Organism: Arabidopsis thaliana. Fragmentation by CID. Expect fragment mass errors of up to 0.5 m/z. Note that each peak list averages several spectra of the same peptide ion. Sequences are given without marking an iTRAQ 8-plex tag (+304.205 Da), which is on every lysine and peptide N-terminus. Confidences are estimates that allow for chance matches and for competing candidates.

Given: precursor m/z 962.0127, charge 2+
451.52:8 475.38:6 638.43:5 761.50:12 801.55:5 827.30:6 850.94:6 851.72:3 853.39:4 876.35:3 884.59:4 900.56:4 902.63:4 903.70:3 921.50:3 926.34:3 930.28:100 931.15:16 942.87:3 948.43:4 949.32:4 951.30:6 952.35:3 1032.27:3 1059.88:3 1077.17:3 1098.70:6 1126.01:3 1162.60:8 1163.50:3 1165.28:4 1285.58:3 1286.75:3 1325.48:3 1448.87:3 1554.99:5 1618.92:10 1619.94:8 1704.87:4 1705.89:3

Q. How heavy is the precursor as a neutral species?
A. 1922.011 Da. Working: subtract the proton mass 1.00728 from the m/z, then multiply by 2.

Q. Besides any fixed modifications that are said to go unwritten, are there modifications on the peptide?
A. Yes: oxidation on M6.

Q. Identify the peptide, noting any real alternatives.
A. {"GIYYVM[+15.9949]DYFK": "99%"}

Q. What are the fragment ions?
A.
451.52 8 y1
475.38 6 b2
638.43 5 b3
761.50 12 y3
801.55 5 b4
827.30 6 n/a
850.94 6 n/a
851.72 3 n/a
853.39 4 n/a
876.35 3 n/a
884.59 4 n/a
900.56 4 b5
902.63 4 n/a
903.70 3 n/a
921.50 3 n/a
926.34 3 n/a
930.28 100 n/a
931.15 16 n/a
942.87 3 n/a
948.43 4 n/a
949.32 4 n/a
951.30 6 n/a
952.35 3 n/a
1032.27 3 n/a
1059.88 3 n/a
1077.17 3 n/a
1098.70 6 n/a
1126.01 3 n/a
1162.60 8 b7
1163.50 3 b7 isotope
1165.28 4 n/a
1285.58 3 y7
1286.75 3 y7 isotope
1325.48 3 n/a
1448.87 3 y8
1554.99 5 n/a
1618.92 10 n/a
1619.94 8 n/a
1704.87 4 n/a
1705.89 3 n/a

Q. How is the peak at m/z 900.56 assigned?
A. m/z 900.56 represents b5, namely the first 5 residues (GIYYV), charge 1+.

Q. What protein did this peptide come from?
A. Myrosinase 1 (TGG1, P37702), residues 399 to 408.

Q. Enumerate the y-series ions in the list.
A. y1, y3, y7 and y8.

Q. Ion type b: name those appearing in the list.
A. b2, b3, b4, b5 and b7.